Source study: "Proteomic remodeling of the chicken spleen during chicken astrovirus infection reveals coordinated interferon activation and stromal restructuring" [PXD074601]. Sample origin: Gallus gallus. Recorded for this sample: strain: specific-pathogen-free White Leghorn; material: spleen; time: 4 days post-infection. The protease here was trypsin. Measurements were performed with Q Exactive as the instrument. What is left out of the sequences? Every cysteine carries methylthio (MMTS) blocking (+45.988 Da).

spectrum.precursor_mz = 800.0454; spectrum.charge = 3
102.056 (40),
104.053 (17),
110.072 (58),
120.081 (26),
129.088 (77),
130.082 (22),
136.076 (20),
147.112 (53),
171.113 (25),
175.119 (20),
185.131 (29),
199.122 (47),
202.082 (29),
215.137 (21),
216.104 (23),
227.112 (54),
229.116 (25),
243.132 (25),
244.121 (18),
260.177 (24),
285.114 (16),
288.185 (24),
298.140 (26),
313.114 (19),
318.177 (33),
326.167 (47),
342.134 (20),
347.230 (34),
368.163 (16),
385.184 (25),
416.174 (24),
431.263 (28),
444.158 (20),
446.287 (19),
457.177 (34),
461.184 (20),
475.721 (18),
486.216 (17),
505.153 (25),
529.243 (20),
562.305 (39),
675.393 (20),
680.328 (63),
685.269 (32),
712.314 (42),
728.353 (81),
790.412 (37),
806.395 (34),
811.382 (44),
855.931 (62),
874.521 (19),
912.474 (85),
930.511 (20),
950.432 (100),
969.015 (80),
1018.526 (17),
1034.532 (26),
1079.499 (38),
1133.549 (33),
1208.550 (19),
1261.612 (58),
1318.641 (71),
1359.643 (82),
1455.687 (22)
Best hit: IEGDAPEVVEPEDDLDIMLGNK, very strong, 99%
Mods: none; Precursor mass error: -4.7 ppm; Cleavages seen: 13 of 21; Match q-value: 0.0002; Order taken from the database: I1-E2, G3-A5, P6-E7, V9-E10, P11-E12, D14-L15, G20-N21
Labelled peaks: 102.056 is immonium E; 104.053 is immonium M; 147.112 is y1+; 215.137 is a2+; 243.132 is b2+; 298.140 is APE internal; 318.177 is y3+; 431.263 is y4+; 486.216 is b5+; 562.305 is y5+; 675.393 is y6+; 680.328 is y12++; 685.269 is PEDDLD internal; 712.314 is b7+; 790.412 is y7+; 811.382 is b8+; 1018.526 is y9+; 1133.549 is y10+; 1359.643 is y12+